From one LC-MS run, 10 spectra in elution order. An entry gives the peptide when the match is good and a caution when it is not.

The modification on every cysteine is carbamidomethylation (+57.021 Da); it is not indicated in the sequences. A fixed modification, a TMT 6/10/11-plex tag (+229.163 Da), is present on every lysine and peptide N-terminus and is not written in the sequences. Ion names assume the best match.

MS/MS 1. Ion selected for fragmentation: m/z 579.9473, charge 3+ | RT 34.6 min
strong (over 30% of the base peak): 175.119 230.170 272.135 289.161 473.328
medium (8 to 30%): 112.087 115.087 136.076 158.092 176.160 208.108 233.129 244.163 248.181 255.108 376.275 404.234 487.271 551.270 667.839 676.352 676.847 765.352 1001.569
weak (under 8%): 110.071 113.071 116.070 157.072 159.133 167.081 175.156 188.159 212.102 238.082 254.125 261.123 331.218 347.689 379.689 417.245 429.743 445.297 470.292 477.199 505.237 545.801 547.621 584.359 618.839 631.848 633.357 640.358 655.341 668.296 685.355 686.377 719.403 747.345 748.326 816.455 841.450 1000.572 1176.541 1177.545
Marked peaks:
175.119 → y1 +R
289.161 → y2 +N
505.237 → y4 +TD
668.296 → y5 +Y
765.352 → y6 +P
331.218 → b1 +T
244.163 → b2^2+ +R
158.092 → y1-NH3
272.135 → y2-NH3
747.345 → y6-H2O
748.326 → y6-NH3
470.292 → b2-NH3
633.357 → b3-NH3
719.403 → b4-H3PO4
618.839 → b8-H3PO4^2+
676.352 → b9-H3PO4^2+
233.129 → int PY-CO
261.123 → int PY
477.199 → int PYTD
112.087 → imm. R-NH3
136.076 → imm. Y
230.170 → whole tag
676.847 → b9-H3PO4^2+ iso1
Proposed peptide: TRYS[Phospho]RPYTDNR
Confidence: 99%
Modified residues: phosphorylation on S4
Theoretical neutral mass: 1736.8198 Da
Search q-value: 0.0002
Protein: Histone-lysine N-methyltransferase SETD2 (SETD2, Q9BYW2)

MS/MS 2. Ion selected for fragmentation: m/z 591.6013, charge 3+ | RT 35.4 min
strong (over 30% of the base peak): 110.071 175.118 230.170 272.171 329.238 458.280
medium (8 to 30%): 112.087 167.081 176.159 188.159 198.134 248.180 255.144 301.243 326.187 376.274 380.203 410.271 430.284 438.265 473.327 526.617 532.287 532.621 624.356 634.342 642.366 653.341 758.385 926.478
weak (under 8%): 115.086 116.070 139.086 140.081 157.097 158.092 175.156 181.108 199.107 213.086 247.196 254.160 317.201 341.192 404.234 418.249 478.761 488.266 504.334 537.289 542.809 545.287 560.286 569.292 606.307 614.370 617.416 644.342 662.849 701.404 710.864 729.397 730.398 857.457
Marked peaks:
175.118 → y1 +R
272.171 → y2 +P
329.238 → b1 +V
458.280 → b2 +E
642.366 → b4 +PS
729.397 → b5 +S
857.457 → b6 +Q
158.092 → y1-NH3
254.160 → y2-H2O
255.144 → y2-NH3
341.192 → y3-H3PO4
326.187 → y6-H3PO4^2+
624.356 → b4-H2O
926.478 → b7-H3PO4
301.243 → a1
430.284 → a2
614.370 → a4
701.404 → a5
112.087 → imm. R-NH3
230.170 → whole tag
Proposed peptide: VEPSSQS[Phospho]PGRS[Phospho]PR
Confidence: 99%
Modified residues: phosphorylation on S7 and phosphorylation on S11
Theoretical neutral mass: 1771.7858 Da
Protein: ELKS/Rab6-interacting/CAST family member 1 (ERC1, Q8IUD2)

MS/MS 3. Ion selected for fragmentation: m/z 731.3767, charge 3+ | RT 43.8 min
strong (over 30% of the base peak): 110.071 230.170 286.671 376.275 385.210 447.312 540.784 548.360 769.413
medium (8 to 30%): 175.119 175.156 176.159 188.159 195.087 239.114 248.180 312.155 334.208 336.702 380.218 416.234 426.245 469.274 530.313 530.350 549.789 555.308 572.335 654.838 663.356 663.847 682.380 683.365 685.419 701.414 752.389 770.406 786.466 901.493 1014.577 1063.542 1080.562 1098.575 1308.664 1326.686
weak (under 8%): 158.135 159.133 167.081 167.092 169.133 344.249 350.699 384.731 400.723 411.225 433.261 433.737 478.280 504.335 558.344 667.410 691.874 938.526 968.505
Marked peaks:
376.275 → y1 +K
447.312 → y2 +A
548.360 → y3 +T
685.419 → y4 +H
786.466 → y5 +T
901.493 → y6 +D
1014.577 → y7 +I
416.234 → b2 +GE
572.335 → b3 +R
286.671 → b3^2+
350.699 → b4^2+ +Q
530.350 → y3-H2O
667.410 → y4-H2O
334.208 → y4-H2O^2+
384.731 → y5-H2O^2+
555.308 → b3-NH3
682.380 → b4-H2O
683.365 → b4-NH3
769.413 → b5-H3PO4
385.210 → b5-H3PO4^2+
433.737 → b6-H3PO4^2+
1080.562 → b8-H3PO4
540.784 → b8-H3PO4^2+
1308.664 → b10-H3PO4
654.838 → b10-H3PO4^2+
239.114 → int TH
312.155 → int PVD
110.071 → imm. H
230.170 → whole tag
Proposed peptide: GERQS[Phospho]PVDIDTHTAK
Confidence: 99%
Modified residues: phosphorylation on S5
Theoretical neutral mass: 2191.1040 Da
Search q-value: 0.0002
Protein: Carbonic anhydrase 2 (CA2, P00918)

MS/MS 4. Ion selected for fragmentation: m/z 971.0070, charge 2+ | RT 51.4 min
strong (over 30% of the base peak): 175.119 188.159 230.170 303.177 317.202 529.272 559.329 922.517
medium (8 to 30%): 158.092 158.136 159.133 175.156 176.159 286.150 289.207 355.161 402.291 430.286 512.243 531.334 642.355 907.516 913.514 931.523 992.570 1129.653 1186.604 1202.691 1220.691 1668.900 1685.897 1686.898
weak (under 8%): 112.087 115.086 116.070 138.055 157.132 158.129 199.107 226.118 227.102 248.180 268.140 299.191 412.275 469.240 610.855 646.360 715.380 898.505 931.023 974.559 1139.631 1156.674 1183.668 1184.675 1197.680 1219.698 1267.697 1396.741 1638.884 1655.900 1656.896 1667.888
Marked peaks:
175.119 → y1 +R
303.177 → y2 +Q
529.272 → y4 +PE
642.355 → y5 +I
317.202 → b1 +S
430.286 → b2 +L
559.329 → b3 +E
646.360 → b4 +S
158.092 → y1-NH3
286.150 → y2-NH3
512.243 → y4-NH3
1197.680 → y8-H3PO4
412.275 → b2-H2O
715.380 → b5-H3PO4
289.207 → a1
402.291 → a2
531.334 → a3
355.161 → int PEQ
112.087 → imm. R-NH3
230.170 → whole tag
Proposed peptide: SLESS[Phospho]KEIPEQR
Confidence: 98%
Modified residues: phosphorylation on S5
Theoretical neutral mass: 1940.0022 Da
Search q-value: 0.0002
Protein: R-spondin-3 (RSPO3, Q9BXY4)

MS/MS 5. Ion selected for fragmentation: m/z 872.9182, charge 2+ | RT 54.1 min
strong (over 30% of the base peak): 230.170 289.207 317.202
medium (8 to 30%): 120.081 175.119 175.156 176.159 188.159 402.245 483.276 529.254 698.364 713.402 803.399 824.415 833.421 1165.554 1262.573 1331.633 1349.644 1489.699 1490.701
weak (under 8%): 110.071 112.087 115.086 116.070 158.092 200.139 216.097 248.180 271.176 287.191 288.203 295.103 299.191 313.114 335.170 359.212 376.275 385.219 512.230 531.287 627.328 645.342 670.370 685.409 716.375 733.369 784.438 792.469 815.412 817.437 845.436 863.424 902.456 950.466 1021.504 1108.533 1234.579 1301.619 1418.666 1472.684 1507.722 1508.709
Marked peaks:
175.119 → y1 +R
529.254 → y4 +PPC
317.202 → b1 +S
713.402 → b5
784.438 → b6 +A
158.092 → y1-NH3
512.230 → y4-NH3
863.424 → y8-H3PO4
289.207 → a1
685.409 → a5
112.087 → imm. R-NH3
230.170 → whole tag
Proposed peptide: SPLGEAPPGT[Phospho]PPCR
Confidence: 90%
Modified residues: phosphorylation on T10
Theoretical neutral mass: 1743.8218 Da
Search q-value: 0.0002
Protein: Zinc finger protein 428 (ZNF428, Q96B54)

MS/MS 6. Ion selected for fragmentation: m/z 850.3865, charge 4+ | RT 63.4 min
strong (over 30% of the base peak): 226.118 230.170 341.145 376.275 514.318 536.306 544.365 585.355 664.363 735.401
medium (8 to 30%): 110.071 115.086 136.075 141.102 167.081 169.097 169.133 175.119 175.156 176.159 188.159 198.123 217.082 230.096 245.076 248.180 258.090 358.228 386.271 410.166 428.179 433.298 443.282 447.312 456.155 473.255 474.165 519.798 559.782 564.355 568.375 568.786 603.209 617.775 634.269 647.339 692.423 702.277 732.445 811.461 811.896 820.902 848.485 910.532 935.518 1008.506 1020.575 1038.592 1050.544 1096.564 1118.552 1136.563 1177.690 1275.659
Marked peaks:
376.275 → y1 +K
536.306 → y2 +C
664.363 → y3 +Q
735.401 → y4 +A
848.485 → y5 +L
935.518 → y6 +S
1050.544 → y7 +D
1275.659 → y9 +PQ
386.271 → b1 +R
617.775 → b8^2+
647.339 → y3-NH3
568.375 → b3-H2O
1008.506 → b7-H3PO4
1136.563 → b8-H3PO4
568.786 → b8-H3PO4^2+
341.145 → int PQD
428.179 → int PQDS
474.165 → int PCSE
603.209 → int PCSEE
702.277 → int PCSEEV
230.170 → whole tag
Proposed peptide: RISSS[Phospho]S[Phospho]VQPCSEEVSTPQDSLAQCK
Confidence: 20%
Other possibilities: RIS[Phospho]SS[Phospho]SVQPCSEEVSTPQDSLAQCK, probability 20%; RIS[Phospho]SSS[Phospho]VQPCSEEVSTPQDSLAQCK, probability 15%; RISS[Phospho]SS[Phospho]VQPCSEEVSTPQDSLAQCK, probability 10%

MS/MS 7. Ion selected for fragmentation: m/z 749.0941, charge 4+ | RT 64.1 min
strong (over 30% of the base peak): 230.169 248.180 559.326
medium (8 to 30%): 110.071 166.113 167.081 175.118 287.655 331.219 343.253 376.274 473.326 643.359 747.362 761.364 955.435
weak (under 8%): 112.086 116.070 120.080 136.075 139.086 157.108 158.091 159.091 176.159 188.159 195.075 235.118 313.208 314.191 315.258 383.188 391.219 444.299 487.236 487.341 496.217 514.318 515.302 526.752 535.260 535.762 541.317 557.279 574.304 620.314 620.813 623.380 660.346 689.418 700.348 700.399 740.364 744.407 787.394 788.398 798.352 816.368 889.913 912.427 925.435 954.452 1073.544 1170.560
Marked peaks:
175.118 → y1 +R
331.219 → y2 +R
166.113 → y2^2+
574.304 → y4 +QD
287.655 → y4^2+
535.260 → y8^2+
343.253 → b1 +L
444.299 → b2 +T
559.326 → b3 +D
660.346 → b10^2+
157.108 → y1-H2O
158.091 → y1-NH3
313.208 → y2-H2O
314.191 → y2-NH3
557.279 → y4-NH3
954.452 → y7-H2O
955.435 → y7-NH3
526.752 → y8-NH3^2+
541.317 → b3-H2O
315.258 → a1
235.118 → int PH
391.219 → int PHR
496.217 → int PPWD
798.352 → int PWDQDR
110.071 → imm. H
112.086 → imm. R-NH3
159.091 → imm. W
230.169 → whole tag
535.762 → y8^2+ iso1
Proposed peptide: LTDPHRAPSDTGS[Phospho]LS[Phospho]PPWDQDRR
Confidence: 40%
Other possibilities: LTDPHRAPSDT[Phospho]GSLS[Phospho]PPWDQDRR, probability 35%; LTDPHRAPSDT[Phospho]GS[Phospho]LSPPWDQDRR, probability 5%
Protein: Melanoma inhibitory activity protein 2 (MIA2, Q96PC5)

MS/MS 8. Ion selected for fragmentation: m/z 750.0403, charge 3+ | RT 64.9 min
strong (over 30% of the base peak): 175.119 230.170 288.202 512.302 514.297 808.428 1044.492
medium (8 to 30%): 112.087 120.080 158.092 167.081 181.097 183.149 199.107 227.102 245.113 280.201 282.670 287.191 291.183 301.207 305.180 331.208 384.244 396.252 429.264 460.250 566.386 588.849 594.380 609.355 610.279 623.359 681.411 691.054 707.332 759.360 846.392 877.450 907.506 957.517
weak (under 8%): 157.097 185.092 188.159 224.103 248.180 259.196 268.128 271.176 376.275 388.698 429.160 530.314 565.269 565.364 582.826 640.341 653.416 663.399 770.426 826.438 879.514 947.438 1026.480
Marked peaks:
175.119 → y1 +R
331.208 → y3 +VG
460.250 → y4 +E
759.360 → y7 +PSD
846.392 → y8 +S
947.438 → y9 +T
1044.492 → y10 +P
301.207 → b1 +A
429.264 → b2 +Q
610.279 → b3 +T[Phospho]
707.332 → b4 +P
158.092 → y1-NH3
1026.480 → y10-H2O
512.302 → b3-H3PO4
609.355 → b4-H3PO4
429.160 → int PSDE
112.087 → imm. R-NH3
230.170 → whole tag
Proposed peptide: AQT[Phospho]PPISSLPTSPSDEVGR
Confidence: 98%
Modified residues: phosphorylation on T3
Theoretical neutral mass: 2247.0987 Da
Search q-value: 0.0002
Protein: Probable E3 ubiquitin-protein ligase HERC1 (HERC1, Q15751)

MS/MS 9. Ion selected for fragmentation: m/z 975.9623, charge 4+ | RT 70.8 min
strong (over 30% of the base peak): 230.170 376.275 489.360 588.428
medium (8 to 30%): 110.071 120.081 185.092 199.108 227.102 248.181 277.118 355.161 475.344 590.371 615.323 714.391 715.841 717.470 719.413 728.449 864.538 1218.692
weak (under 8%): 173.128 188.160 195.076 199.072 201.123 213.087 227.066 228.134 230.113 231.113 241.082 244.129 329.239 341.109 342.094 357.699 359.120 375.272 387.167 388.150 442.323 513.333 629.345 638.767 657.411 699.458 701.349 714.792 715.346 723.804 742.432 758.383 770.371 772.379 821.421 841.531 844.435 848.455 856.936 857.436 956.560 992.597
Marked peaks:
376.275 → y1 +K
489.360 → y2 +I
588.428 → y3 +V
717.470 → y4 +E
864.538 → y5 +F
992.597 → y6 +Q
1218.692 → y8 +PE
638.767 → b8^2+
699.458 → y4-H2O
615.323 → b3-H3PO4
714.391 → b4-H3PO4
357.699 → b4-H3PO4^2+
723.804 → b10-H2O^2+
173.128 → int VT-CO
185.092 → int DP-CO
199.108 → int PE-CO
201.123 → int VT
213.087 → int DP
227.102 → int PE
228.134 → int VQ
230.113 → int TQ
277.118 → int FE
355.161 → int PEQ
359.120 → int QDD
120.081 → imm. F
230.170 → whole tag
Proposed peptide: RCS[Phospho]VTSM[Oxidation]ESTVSSGTQTTVQDDPEQFEVIK
Confidence: 50%
Other possibilities: RCSVTSM[Oxidation]ESTVSSGTQTT[Phospho]VQDDPEQFEVIK, probability 5%; RCSVTS[Phospho]M[Oxidation]ESTVSSGTQTTVQDDPEQFEVIK, probability 5%; RCSVTSM[Oxidation]ESTVSSGTQT[Phospho]TVQDDPEQFEVIK, probability 5%

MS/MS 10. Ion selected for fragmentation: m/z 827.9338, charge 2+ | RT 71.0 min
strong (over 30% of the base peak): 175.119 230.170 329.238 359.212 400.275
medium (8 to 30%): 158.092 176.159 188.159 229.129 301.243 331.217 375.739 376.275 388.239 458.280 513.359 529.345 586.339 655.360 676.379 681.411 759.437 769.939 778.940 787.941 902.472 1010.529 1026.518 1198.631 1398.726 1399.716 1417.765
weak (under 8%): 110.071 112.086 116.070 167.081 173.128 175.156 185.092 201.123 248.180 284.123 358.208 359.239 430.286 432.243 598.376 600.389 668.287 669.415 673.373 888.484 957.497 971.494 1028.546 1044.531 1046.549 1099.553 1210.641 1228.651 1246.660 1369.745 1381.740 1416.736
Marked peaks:
175.119 → y1 +R
359.239 → y3 +LA
529.345 → y5 +VA
759.437 → y7 +TE
888.484 → y8 +E
329.238 → b1 +V
400.275 → b2 +A
513.359 → b3 +L
600.389 → b4 +S
158.092 → y1-NH3
229.129 → y2-NH3
957.497 → y9-H3PO4
1044.531 → y10-H3PO4
1228.651 → y12-H3PO4
669.415 → b5-H3PO4
1028.546 → b8-H3PO4
301.243 → a1
778.940 → parent-H3PO4^2+
112.086 → imm. R-NH3
230.170 → whole tag
Proposed peptide: VALSS[Phospho]ETEVALAR
Confidence: 98%
Modified residues: phosphorylation on S5
Theoretical neutral mass: 1653.8542 Da
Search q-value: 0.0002
Protein: Microtubule-associated protein 4 (MAP4, P27816)

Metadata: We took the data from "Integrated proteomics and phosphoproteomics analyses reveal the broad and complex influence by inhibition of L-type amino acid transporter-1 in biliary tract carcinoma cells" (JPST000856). Species of origin: Homo sapiens. The sample: strain: KKU-100; material: biliary tract cancer cells; extract: IMAC phosphopeptide enrichment. Peptides were produced with trypsin as the protease. MS instrument: Q Exactive.